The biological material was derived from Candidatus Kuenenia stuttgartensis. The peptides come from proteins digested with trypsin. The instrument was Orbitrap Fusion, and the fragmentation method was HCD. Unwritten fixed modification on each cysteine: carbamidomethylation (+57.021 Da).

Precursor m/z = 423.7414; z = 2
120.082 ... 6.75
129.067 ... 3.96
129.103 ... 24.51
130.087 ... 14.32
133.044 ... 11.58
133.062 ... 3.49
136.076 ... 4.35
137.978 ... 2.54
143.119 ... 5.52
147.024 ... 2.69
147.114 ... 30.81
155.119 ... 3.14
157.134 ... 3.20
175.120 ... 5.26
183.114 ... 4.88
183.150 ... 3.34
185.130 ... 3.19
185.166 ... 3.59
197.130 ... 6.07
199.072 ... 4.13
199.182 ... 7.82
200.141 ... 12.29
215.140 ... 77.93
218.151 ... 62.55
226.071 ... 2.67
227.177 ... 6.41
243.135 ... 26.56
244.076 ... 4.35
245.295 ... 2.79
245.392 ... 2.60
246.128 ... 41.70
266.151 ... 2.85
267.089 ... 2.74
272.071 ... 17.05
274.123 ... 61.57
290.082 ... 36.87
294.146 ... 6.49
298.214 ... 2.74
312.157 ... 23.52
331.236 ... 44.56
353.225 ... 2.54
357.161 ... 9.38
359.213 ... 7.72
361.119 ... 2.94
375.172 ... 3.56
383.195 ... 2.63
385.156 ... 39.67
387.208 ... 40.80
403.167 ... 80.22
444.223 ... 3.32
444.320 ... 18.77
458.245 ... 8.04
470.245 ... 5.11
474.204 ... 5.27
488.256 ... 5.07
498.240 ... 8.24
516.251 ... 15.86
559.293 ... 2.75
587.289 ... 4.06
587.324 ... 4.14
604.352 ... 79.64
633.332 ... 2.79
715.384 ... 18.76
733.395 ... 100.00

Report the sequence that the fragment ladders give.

At charge 2+, a precursor m/z of 423.7414 gives a neutral mass of 845.468 Da.

Reading from the C-terminal end, the y series starts at water plus a proton (19.018):
y1 147.114: +128.096 = K
y2 218.151: +71.037 = A
y3 331.236: +113.085 = L/I
y4 444.320: +113.084 = L/I
y5 604.352: +160.032 = C(+57.02)
y6 733.395: +129.043 = E
Spacing between the final y ion and MH+: 113.08 = L/I

For the b series, read from the N-terminus and start from a proton (1.007):
b2 243.135: +242.128 = possibly E + L/I, or K + N
b3 403.167: +160.032 = C(+57.02)
b4 516.251: +113.084 = L/I
Gap between the last b ion and the whole peptide (MH+, less water): 312.21 = maybe R + R

The peptide that matches is IECLIAK, with a calculated mass of 845.468 Da. The mass differences alone cannot distinguish L from I.

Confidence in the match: confident
Interpreted peaks: 733.395 y6; 403.167 b3; 604.352 y5; 215.140 a2; 218.151 y2; 274.123 internal CL; 331.236 y3; 246.128 internal CL-CO; 387.208 internal CLI; 385.156 b3-H2O; 290.082 internal EC; 147.114 y1; 243.135 b2; 129.103 y1-H2O; 444.320 y4; 715.384 y6-H2O; 272.071 internal EC-H2O; 516.251 b4; 130.087 y1-NH3; 200.141 y2-H2O; 133.044 immonium C(cam); 498.240 b4-H2O; 458.245 internal CLIA; 199.182 internal LI-CO; 227.177 internal LI; 488.256 a4; 587.324 y5-NH3; 375.172 a3; 157.134 internal IA-CO; 185.130 internal IA; 298.214 internal LIA